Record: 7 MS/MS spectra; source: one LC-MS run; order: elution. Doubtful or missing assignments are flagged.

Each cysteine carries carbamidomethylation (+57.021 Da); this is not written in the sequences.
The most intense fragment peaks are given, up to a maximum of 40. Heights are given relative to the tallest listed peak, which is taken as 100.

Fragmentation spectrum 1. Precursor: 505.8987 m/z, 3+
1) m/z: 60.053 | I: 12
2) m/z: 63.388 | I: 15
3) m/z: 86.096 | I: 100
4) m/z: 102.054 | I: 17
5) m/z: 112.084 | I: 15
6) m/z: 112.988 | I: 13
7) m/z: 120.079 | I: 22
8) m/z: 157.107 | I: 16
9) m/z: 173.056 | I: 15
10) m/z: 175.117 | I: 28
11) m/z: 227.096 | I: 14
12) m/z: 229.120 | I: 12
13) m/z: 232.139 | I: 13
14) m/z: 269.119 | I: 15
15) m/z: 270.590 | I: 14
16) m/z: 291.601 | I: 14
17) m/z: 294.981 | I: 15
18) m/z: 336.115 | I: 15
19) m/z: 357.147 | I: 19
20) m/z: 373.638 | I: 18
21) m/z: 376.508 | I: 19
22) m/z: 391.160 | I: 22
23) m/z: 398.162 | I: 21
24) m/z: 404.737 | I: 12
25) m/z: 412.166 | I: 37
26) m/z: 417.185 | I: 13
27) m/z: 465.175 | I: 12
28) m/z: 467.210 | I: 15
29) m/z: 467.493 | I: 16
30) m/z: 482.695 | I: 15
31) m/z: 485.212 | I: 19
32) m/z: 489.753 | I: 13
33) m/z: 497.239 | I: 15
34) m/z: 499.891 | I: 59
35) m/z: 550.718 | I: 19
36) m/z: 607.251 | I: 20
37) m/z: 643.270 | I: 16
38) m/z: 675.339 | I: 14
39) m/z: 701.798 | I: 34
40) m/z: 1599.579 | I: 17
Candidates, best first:
1. LEEQEREEIFR, carrying a calcium ion in place of two protons (+37.947 Da) at an undetermined site, probability 30%
Explained peaks: {"imm L/I": 86.096, "imm E": 102.054, "imm F": 120.079, "y1-H2O": 157.107, "y1": 175.117, "b6++": 412.166, "y7++": 489.753, "parent-H2O+++": 499.891, "y5-H2O": 675.339, "y10++": 701.798}

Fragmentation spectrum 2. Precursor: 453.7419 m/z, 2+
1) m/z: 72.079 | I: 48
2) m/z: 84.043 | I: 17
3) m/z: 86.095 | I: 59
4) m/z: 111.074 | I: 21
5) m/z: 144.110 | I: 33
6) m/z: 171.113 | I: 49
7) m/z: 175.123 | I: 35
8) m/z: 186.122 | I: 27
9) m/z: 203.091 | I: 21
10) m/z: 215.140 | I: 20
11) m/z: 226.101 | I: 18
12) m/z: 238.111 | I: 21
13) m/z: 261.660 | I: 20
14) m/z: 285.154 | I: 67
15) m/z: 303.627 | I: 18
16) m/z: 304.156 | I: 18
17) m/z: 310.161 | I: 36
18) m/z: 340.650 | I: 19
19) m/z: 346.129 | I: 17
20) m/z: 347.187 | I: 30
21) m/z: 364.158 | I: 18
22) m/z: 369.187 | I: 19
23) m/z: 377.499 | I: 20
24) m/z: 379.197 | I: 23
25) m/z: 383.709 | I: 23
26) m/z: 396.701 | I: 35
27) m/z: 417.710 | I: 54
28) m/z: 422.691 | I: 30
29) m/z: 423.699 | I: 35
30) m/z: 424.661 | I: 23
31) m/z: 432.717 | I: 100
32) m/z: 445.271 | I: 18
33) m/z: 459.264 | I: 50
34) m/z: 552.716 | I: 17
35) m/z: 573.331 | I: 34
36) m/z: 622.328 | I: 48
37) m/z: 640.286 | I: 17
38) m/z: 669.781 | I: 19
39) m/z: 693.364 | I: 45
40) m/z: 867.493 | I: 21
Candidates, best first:
1. [+43.0058]-AVAYAVNR, probability 40%
Explained peaks: {"imm V": 72.079, "a2": 186.122, "b3": 285.154, "y6++": 347.187, "y4": 459.264, "y5": 622.328, "y6": 693.364}

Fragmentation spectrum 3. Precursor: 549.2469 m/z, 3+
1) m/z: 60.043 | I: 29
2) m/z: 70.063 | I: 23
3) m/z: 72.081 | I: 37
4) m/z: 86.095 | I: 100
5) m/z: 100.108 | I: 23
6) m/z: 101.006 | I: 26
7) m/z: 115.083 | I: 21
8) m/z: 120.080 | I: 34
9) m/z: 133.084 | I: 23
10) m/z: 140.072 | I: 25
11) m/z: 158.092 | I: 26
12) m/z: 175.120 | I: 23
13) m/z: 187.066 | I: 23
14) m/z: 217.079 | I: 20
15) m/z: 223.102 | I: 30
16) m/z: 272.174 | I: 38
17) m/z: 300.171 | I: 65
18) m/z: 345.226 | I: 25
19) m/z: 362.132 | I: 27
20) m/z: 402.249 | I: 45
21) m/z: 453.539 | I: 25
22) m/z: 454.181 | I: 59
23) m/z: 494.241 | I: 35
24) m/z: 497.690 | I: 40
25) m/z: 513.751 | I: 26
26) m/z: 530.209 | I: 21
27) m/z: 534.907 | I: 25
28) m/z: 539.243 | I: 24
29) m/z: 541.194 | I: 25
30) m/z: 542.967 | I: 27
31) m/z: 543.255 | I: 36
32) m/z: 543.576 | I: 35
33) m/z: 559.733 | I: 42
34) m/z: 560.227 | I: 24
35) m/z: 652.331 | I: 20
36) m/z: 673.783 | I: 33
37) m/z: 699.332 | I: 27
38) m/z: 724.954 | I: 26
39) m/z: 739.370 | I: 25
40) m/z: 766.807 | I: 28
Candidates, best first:
1. LWIDPDESSYGAVR and a calcium ion in place of two protons (+37.947 Da), position not fixed by the fragments, probability 90%
Species: Haloferax mediterranei
Explained peaks: {"imm P": 70.063, "imm V": 72.081, "imm L/I": 86.095, "y1-NH3": 158.092, "y1": 175.120, "a2": 272.174, "b2": 300.171, "y3": 345.226, "y4": 402.249, "parent-NH3+++": 543.576, "y10++": 559.733, "y6": 652.331, "y12++": 673.783, "y7": 739.370, "y13++": 766.807}

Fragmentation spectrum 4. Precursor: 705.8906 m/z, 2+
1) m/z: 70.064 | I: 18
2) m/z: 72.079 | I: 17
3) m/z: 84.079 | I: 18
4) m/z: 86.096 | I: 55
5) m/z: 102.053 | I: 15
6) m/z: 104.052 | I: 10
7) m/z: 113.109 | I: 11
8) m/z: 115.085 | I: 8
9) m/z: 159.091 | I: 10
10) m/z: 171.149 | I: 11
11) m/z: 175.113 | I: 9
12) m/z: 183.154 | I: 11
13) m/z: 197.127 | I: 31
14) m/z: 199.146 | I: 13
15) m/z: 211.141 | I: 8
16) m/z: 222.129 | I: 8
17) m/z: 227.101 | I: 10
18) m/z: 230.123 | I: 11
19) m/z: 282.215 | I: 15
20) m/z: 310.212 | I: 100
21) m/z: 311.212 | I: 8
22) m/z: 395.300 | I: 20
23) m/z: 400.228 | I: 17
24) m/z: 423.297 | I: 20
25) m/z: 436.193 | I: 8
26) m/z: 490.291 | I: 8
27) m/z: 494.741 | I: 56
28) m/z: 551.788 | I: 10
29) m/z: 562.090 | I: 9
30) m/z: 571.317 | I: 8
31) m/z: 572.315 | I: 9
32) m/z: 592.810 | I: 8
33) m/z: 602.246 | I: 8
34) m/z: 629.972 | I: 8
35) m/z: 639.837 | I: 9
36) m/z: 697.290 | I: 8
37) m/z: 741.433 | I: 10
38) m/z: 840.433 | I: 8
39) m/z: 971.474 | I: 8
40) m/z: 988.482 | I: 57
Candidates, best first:
1. [+26.0157]-LGLLPQDFTPAGR, probability 40%
Explained peaks: {"imm P": 70.064, "imm L/I": 86.096, "b2": 197.127, "int LP": 211.141, "a3": 282.215, "b3": 310.212, "a4": 395.300, "y4": 400.228, "b4": 423.297, "y9++": 494.741, "y9-NH3": 971.474, "y9": 988.482}

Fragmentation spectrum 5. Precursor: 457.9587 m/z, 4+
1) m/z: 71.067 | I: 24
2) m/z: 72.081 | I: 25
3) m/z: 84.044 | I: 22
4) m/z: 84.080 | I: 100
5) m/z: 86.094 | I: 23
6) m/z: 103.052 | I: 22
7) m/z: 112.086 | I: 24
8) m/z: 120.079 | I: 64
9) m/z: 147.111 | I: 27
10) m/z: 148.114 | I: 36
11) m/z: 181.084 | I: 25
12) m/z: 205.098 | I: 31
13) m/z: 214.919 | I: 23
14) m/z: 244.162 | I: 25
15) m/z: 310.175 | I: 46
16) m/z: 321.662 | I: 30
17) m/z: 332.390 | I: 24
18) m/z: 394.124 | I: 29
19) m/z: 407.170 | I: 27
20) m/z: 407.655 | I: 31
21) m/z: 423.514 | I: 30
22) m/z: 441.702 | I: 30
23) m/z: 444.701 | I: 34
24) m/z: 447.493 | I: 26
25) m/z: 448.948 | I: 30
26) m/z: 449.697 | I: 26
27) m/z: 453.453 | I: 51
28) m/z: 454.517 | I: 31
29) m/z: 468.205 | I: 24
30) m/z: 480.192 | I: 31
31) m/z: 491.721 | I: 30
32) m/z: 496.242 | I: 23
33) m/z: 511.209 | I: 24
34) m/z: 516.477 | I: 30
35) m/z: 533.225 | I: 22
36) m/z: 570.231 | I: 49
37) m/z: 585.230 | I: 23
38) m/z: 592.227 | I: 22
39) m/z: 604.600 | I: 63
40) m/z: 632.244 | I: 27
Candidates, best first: no reliable match

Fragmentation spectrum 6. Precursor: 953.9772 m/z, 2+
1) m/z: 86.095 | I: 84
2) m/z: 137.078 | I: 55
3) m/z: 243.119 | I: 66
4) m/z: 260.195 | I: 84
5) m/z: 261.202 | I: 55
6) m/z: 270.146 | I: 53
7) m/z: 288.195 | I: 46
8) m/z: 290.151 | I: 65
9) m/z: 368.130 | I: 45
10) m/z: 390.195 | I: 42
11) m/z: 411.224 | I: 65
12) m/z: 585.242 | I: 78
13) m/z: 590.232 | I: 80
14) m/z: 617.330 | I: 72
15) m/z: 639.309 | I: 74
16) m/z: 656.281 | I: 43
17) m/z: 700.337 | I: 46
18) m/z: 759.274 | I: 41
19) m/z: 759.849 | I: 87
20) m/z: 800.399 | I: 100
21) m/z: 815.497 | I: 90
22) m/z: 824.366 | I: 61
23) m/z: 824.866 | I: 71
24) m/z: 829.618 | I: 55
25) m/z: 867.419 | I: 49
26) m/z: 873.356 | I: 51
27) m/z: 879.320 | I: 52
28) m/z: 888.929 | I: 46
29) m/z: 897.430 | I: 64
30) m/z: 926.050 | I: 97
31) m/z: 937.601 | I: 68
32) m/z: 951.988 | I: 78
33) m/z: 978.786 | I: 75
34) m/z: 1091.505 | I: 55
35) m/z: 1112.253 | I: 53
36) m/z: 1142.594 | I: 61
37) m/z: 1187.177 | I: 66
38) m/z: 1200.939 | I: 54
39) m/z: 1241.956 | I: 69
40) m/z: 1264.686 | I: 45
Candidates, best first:
1. IPAESAEDLAASLPMEIK with a sodium ion in place of a proton (+21.982 Da) (unlocalised), probability 30%
Explained peaks: {"imm L/I": 86.095, "y2": 260.195, "b4": 411.224, "y5": 639.309, "y17-NH3++": 888.929, "y17++": 897.430}

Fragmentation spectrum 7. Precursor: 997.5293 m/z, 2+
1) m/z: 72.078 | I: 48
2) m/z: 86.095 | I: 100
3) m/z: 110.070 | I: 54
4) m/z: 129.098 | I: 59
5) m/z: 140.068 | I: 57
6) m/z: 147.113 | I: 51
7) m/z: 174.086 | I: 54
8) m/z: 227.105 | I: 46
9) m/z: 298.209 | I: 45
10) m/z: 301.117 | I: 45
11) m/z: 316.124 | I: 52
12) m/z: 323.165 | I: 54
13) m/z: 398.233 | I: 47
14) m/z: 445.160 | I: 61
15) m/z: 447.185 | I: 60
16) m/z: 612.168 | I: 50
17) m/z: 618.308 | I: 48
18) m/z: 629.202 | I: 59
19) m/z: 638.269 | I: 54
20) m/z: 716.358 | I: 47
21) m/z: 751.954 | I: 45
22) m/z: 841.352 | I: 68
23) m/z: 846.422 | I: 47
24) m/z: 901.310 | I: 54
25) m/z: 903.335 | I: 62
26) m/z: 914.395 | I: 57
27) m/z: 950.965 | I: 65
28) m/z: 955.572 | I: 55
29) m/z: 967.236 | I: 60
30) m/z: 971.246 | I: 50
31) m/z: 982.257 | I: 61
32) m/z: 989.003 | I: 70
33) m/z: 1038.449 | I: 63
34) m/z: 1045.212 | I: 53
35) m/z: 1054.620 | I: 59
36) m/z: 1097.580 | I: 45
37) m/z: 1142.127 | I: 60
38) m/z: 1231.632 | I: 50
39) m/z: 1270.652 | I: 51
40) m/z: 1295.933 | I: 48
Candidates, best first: no peptide assigned

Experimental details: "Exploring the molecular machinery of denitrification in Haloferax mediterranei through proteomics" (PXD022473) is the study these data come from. Taxonomy: Haloferax mediterranei ATCC 33500. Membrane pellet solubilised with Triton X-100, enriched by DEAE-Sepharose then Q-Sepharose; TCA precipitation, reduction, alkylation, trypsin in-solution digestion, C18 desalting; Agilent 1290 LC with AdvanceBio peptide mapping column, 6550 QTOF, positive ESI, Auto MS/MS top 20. Recorded for this sample: strain: R-4 (ATCC 33500); material: membrane fraction (detergent micelles); genotype: wild type; treatment: anaerobic with 50 mM nitrate (denitrifying); time: 6 days anaerobic incubation; medium: 20% salt water with 0.5% yeast extract; extract: Triton X-100 solubilised membrane proteins; method: reversed-phase peptide LC, positive ESI QTOF, Auto MS/MS. Enzyme used for proteolysis: trypsin. Note that fragmentation was by CID.